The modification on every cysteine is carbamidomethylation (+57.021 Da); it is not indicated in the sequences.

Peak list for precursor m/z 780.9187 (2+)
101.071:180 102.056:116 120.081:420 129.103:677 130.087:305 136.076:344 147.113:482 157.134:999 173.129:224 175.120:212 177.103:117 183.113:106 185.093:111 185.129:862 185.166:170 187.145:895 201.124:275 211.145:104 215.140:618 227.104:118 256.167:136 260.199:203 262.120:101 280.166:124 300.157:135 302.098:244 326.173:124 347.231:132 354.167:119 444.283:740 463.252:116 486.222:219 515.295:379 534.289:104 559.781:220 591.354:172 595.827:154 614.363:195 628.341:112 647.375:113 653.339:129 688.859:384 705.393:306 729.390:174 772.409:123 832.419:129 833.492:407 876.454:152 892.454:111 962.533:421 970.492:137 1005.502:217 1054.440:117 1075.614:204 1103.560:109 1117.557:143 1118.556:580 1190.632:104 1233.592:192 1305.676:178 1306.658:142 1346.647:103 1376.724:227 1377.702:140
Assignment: ALADDLEKNFPSLK
Conf.: almost certain, 99%
Alternatives: none
Chemical formula: C70H113N17O23
Mass error: +2.1 ppm
Source protein: Protein SAAL1 (SAAL1, Q96ER3)
Position in protein: 458-471
Observed mass: 1559.823 Da
Stretches of unproven order: A1-L2
What each peak is: 157.13 a2, 185.13 b2, 444.28 y4, 129.10 y1-H2O, 147.11 y1, 962.53 y8, 120.08 imm. F, 833.49 y7, 688.86 y12++, 705.39 y6, 130.09 y1-NH3, 201.12 int(SL), 302.10 int(ADD), 1376.72 y12, 173.13 int(SL-CO), 486.22 b5, 1075.61 y9, 260.20 y2, 1305.68 y11, 591.35 y5, 595.83 y10++, 1117.56 b10, 970.49 b9, 256.17 b3, 300.16 int(LAD), 347.23 y3, 653.34 y11++, 772.41 p-NH3++, 102.06 imm. E, 185.09 int(PS), 183.11 int(SL-H2O), 262.12 int(NF)

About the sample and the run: This one is from Homo sapiens. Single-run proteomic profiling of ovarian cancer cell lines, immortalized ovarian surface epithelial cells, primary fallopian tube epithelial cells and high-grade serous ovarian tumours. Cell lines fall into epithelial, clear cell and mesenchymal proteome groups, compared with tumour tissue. Sample details: material: cell line; strain: PEO1. Protease: trypsin. MS/MS fragmentation: HCD.